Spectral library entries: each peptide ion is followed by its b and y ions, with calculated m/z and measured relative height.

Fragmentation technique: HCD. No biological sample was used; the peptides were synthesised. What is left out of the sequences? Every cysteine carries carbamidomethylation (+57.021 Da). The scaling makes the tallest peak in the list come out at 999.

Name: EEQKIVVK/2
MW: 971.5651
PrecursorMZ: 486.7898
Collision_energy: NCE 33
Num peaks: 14
147.113 999 y1
246.181 420 y2
259.092 80 b2
345.250 270 y3
357.747 30 y6(2+)
387.151 60 b3
458.334 240 y4
515.246 60 b4
586.429 210 y5
628.330 170 b5
714.487 180 y6
727.398 150 b6
826.467 50 b7
843.530 50 y7

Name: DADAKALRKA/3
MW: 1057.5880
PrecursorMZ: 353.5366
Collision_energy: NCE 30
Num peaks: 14
187.071 260 b2
218.150 40 y2
244.171 30 y4(2+)
279.690 90 y5(2+)
302.098 40 b3
343.737 430 y6(2+)
374.251 100 y3
379.256 559 y7(2+)
436.769 609 y8(2+)
472.288 180 y9(2+)
487.335 360 y4
558.372 999 y5
686.467 170 y6
757.504 60 y7

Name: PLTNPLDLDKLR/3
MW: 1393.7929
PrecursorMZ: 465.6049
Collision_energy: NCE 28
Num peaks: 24
175.119 60 y1
208.653 50 y3(2+)
211.144 290 b2
266.166 30 y4(2+)
288.203 60 y2
312.192 60 b3
322.708 200 y5(2+)
380.222 60 y6(2+)
416.298 180 y3
426.235 739 b4
436.764 30 y7(2+)
485.290 999 y8(2+)
523.287 140 b5
531.325 290 y4
542.311 280 y9(2+)
592.835 839 y10(2+)
636.372 20 b6
644.409 250 y5
649.377 410 y11(2+)
751.398 130 b7
759.436 739 y6
872.520 70 y7
969.573 280 y8
1083.616 30 y9

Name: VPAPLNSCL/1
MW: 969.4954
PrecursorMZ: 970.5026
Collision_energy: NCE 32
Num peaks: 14
197.128 110 b2
268.166 90 b3
292.133 130 y2
365.218 80 b4
379.165 40 y3
478.302 110 b5
493.208 80 y4
592.345 130 b6
606.292 30 y5
679.377 80 b7
703.344 999 y6
774.381 120 y7
839.408 40 b8
871.434 230 y8

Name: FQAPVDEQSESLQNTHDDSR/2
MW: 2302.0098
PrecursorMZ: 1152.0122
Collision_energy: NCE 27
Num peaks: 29
175.119 30 y1
262.151 350 y2
276.134 250 b2
347.171 180 b3
377.178 140 y3
492.205 130 y4
543.293 50 b5
629.264 150 y5
658.320 110 b6
730.311 100 y6
787.362 60 b7
823.356 40 y14(2+)
844.354 160 y7
880.870 50 y15(2+)
915.421 80 b8
972.413 160 y8
978.930 999 y17(2+)
1014.449 609 y18(2+)
1085.497 90 y9
1131.495 70 b10
1172.529 160 y10
1218.527 30 b11
1301.572 80 y11
1388.604 180 y12
1459.670 40 b13
1516.662 70 y13
1645.705 130 y14
1760.732 80 y15
1956.853 70 y17

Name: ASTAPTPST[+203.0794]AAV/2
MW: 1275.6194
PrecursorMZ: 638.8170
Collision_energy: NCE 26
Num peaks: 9
118.086 480 y1
189.123 999 y2
260.160 110 y3
331.161 370 b4
428.214 500 b5
529.262 929 b6
626.314 470 b7
713.346 370 b8
849.420 549 y7

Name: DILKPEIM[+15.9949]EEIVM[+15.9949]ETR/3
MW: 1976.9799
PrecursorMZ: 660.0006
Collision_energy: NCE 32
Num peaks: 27
175.119 260 y1
229.118 759 b2
276.167 370 y2
326.160 190 y5(2+)
342.202 190 b3
382.702 50 y6(2+)
405.209 210 y3
470.297 60 b4
478.760 110 b8(2+)
543.281 80 b9(2+)
552.245 629 y4
651.313 999 y5
696.393 240 b6
754.852 440 y12(2+)
764.397 619 y6
809.477 450 b7
818.900 110 y13(2+)
875.442 160 y14(2+)
893.440 280 y7
956.512 130 b8
1022.482 420 y8
1085.555 120 b9
1169.518 70 y9
1214.597 180 b10
1327.681 30 b11
1411.644 20 y11
1508.697 30 y12

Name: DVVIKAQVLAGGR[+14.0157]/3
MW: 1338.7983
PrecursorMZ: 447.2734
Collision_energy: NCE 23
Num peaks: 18
187.611 20 y4(2+)
215.103 250 b2
244.153 20 y5(2+)
303.178 140 y3
314.171 50 b3
374.215 320 y4
377.727 10 b7(2+)
427.255 60 b4
457.283 280 y9(2+)
487.299 170 y5
513.825 340 y10(2+)
563.359 999 y11(2+)
586.367 60 y6
714.426 60 y7
754.446 70 b7
785.463 150 y8
853.514 100 b8
913.558 40 y9

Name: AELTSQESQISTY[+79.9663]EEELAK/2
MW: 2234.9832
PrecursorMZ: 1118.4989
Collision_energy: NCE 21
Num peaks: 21
147.113 40 y1
218.150 140 y2
331.234 140 y3
415.219 90 b4
630.309 70 b6
759.352 210 b7
846.384 60 b8
867.877 40 y14(2+)
911.393 70 y15(2+)
961.391 60 y7
961.917 280 y16(2+)
974.443 240 b9
1018.459 270 y17(2+)
1062.439 120 y8
1087.527 659 b10
1149.471 999 y9
1174.559 50 b11
1262.555 350 y10
1390.614 60 y11
1477.646 280 y12
1606.688 120 y13